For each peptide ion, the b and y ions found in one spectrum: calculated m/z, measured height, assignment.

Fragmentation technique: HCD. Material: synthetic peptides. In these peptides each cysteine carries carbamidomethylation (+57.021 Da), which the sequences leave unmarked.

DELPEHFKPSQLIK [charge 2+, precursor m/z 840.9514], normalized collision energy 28
[147.113, 31] y(1),
[245.077, 41] b(2),
[260.197, 19] y(2),
[358.161, 14] b(3),
[549.327, 18] y(9)²⁺,
[662.375, 100] y(11)²⁺,
[685.424, 26] y(6),
[711.357, 16] b(12)²⁺,
[718.917, 37] y(12)²⁺,
[721.315, 15] b(6),
[767.899, 22] b(13)²⁺,
[783.438, 37] y(13)²⁺,
[813.519, 12] y(7),
[1323.742, 10] y(11)

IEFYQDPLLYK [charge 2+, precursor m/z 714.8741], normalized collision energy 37
[147.113, 16] y(1),
[243.134, 100] b(2),
[310.176, 36] y(2),
[390.202, 10] b(3),
[423.260, 25] y(3),
[438.745, 1] y(7)²⁺,
[536.344, 5] y(4),
[553.266, 1] b(4),
[633.397, 78] y(5),
[748.424, 12] y(6),
[796.351, 1] b(6),
[876.483, 8] y(7),
[1006.488, 1] b(8),
[1039.546, 9] y(8),
[1186.614, 5] y(9),
[1315.657, 2] y(10)

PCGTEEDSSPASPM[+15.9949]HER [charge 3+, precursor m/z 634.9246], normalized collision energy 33
[175.119, 29] y(1),
[258.091, 25] b(2),
[343.158, 30] y(5)²⁺,
[386.674, 29] y(6)²⁺,
[441.220, 16] y(3),
[470.719, 100] y(8)²⁺,
[545.202, 22] b(5),
[588.256, 21] y(4),
[674.245, 34] b(6),
[685.309, 88] y(5),
[772.341, 60] y(6),
[789.272, 51] b(7),
[823.342, 29] y(15)²⁺,
[843.378, 36] y(7),
[903.357, 28] y(16)²⁺,
[940.431, 66] y(8),
[963.336, 25] b(9)

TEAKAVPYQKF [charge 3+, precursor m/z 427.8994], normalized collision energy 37
[166.086, 27] y(1),
[231.098, 91] b(2),
[251.137, 3] b(5)²⁺,
[294.181, 100] y(2),
[300.671, 1] b(6)²⁺,
[302.135, 25] b(3),
[341.682, 35] y(5)²⁺,
[349.198, 1] b(7)²⁺,
[422.240, 22] y(3),
[430.230, 18] b(4),
[501.267, 74] b(5),
[526.300, 1] y(9)²⁺,
[585.303, 33] y(4),
[600.335, 19] b(6),
[682.356, 44] y(5),
[697.388, 1] b(7),
[781.424, 3] y(6),
[852.461, 2] y(7)

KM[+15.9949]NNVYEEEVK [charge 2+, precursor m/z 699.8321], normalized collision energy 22
[147.113, 45] y(1),
[246.181, 100] y(2),
[276.138, 20] b(2),
[375.224, 20] y(3),
[390.181, 3] b(3),
[448.203, 2] b(7)²⁺,
[504.266, 28] y(4),
[512.724, 7] b(8)²⁺,
[577.245, 29] b(9)²⁺,
[603.292, 20] b(5),
[626.779, 13] b(10)²⁺,
[633.309, 13] y(5),
[635.785, 78] y(10)²⁺,
[766.355, 10] b(6),
[796.372, 32] y(6),
[895.398, 21] b(7),
[1024.440, 10] b(8),
[1123.527, 22] y(9),
[1153.483, 40] b(9),
[1252.551, 25] b(10),
[1270.562, 43] y(10)

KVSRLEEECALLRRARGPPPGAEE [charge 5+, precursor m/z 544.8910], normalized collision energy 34
[148.060, 100] y(1),
[228.171, 2] b(2),
[277.103, 5] y(2),
[348.140, 2] y(3),
[486.261, 8] b(8)²⁺,
[583.977, 2] y(16)³⁺,
[670.006, 5] y(18)³⁺,
[740.411, 3] b(19)³⁺,
[772.762, 8] b(20)³⁺,
[791.769, 22] b(21)³⁺,
[815.448, 8] b(22)³⁺

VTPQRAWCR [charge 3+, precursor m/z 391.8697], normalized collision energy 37
[175.119, 52] y(1),
[201.123, 23] b(2),
[335.150, 14] y(2),
[374.687, 10] y(5)²⁺,
[438.716, 48] y(6)²⁺,
[487.243, 100] y(7)²⁺,
[521.229, 18] y(3),
[537.767, 6] y(8)²⁺,
[592.266, 41] y(4)

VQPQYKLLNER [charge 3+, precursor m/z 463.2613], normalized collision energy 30
[175.119, 5] y(1),
[228.134, 19] b(2),
[266.148, 1] y(4)²⁺,
[304.162, 1] y(2),
[386.737, 1] y(6)²⁺,
[418.204, 6] y(3),
[468.269, 4] y(7)²⁺,
[531.289, 12] y(4),
[532.298, 8] y(8)²⁺,
[580.825, 100] y(9)²⁺,
[644.373, 17] y(5),
[644.854, 1] y(10)²⁺,
[772.468, 13] y(6),
[857.488, 1] b(7),
[935.531, 28] y(7),
[1063.589, 4] y(8)

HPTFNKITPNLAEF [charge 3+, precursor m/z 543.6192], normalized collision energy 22
[166.086, 100] y(1),
[235.119, 9] b(2),
[295.129, 8] y(2),
[470.256, 8] b(8)²⁺,
[575.804, 16] b(10)²⁺,
[632.346, 30] b(11)²⁺,
[667.864, 39] b(12)²⁺,
[732.386, 68] b(13)²⁺

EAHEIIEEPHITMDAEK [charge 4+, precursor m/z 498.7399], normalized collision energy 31
[147.113, 17] y(1),
[276.155, 6] y(2),
[338.146, 6] b(3),
[347.193, 16] y(3),
[462.219, 13] y(4),
[467.188, 22] b(4),
[471.562, 1] y(12)³⁺,
[472.729, 32] y(8)²⁺,
[521.255, 100] y(9)²⁺,
[552.271, 4] y(14)³⁺,
[580.273, 25] b(5),
[585.777, 5] y(10)²⁺,
[593.260, 8] y(5),
[621.637, 2] y(16)³⁺,
[650.298, 42] y(11)²⁺,
[693.357, 6] b(6),
[694.308, 31] y(6),
[706.840, 11] y(12)²⁺,
[807.392, 26] y(7),
[944.451, 7] y(8),
[1041.503, 11] y(9)

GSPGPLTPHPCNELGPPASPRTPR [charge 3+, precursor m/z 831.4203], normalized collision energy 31
[145.061, 2] b(2),
[175.119, 3] y(1),
[242.114, 2] b(3),
[272.172, 2] y(2),
[299.135, 4] b(4),
[489.778, 5] y(9)²⁺,
[509.272, 2] b(6),
[518.288, 3] y(10)²⁺,
[574.830, 6] y(11)²⁺,
[610.320, 4] b(7),
[806.383, 2] b(16)²⁺,
[824.915, 37] y(15)²⁺,
[893.444, 8] y(16)²⁺,
[941.971, 100] y(17)²⁺,
[992.495, 18] y(18)²⁺,
[1049.036, 4] y(19)²⁺,
[1097.563, 18] y(20)²⁺,
[1126.074, 17] y(21)²⁺,
[1174.600, 4] y(22)²⁺

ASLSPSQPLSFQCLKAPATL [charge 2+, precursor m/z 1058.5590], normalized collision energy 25
[159.076, 5] b(2),
[233.150, 15] y(2),
[272.160, 10] b(3),
[304.187, 2] y(3),
[359.193, 36] b(4),
[401.239, 94] y(4),
[456.245, 5] b(5),
[472.277, 34] y(5),
[543.277, 7] b(6),
[600.372, 36] y(6),
[671.336, 40] b(7),
[713.456, 11] y(7),
[723.395, 14] y(13)²⁺,
[768.389, 3] b(8),
[787.424, 5] y(14)²⁺,
[858.443, 6] b(16)²⁺,
[873.486, 17] y(8),
[879.466, 100] y(16)²⁺,
[881.473, 9] b(9),
[922.982, 24] y(17)²⁺,
[942.488, 5] b(18)²⁺,
[968.505, 5] b(10),
[979.524, 4] y(18)²⁺,
[993.012, 5] b(19)²⁺,
[1001.545, 15] y(9),
[1115.573, 3] b(11),
[1148.613, 15] y(10),
[1235.645, 21] y(11),
[1243.632, 5] b(12),
[1348.729, 4] y(12),
[1403.662, 3] b(13),
[1445.782, 98] y(13),
[1516.746, 5] b(14),
[1573.841, 4] y(14),
[1644.841, 6] b(15),
[1660.873, 5] y(15),
[1715.879, 19] b(16),
[1757.925, 20] y(16)

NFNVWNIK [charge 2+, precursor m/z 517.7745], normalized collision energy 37
[147.113, 49] y(1),
[260.197, 50] y(2),
[262.119, 69] b(2),
[374.240, 76] y(3),
[376.162, 22] b(3),
[475.230, 4] b(4),
[560.319, 100] y(4),
[659.388, 38] y(5),
[661.309, 3] b(5),
[773.430, 53] y(6),
[775.352, 1] b(6),
[920.499, 4] y(7)

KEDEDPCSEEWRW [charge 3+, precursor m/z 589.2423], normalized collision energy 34
[205.097, 6] y(1),
[258.145, 3] b(2),
[309.124, 2] b(5)²⁺,
[357.651, 4] b(6)²⁺,
[361.198, 19] y(2),
[373.172, 7] b(3),
[502.214, 10] b(4),
[547.278, 40] y(3),
[575.243, 6] y(8)²⁺,
[617.241, 100] b(5),
[676.320, 37] y(4),
[714.294, 6] b(6),
[781.315, 2] b(12)²⁺,
[805.363, 23] y(5),
[892.395, 50] y(6),
[961.357, 3] b(8),
[1052.425, 7] y(7),
[1090.399, 2] b(9),
[1219.442, 1] b(10)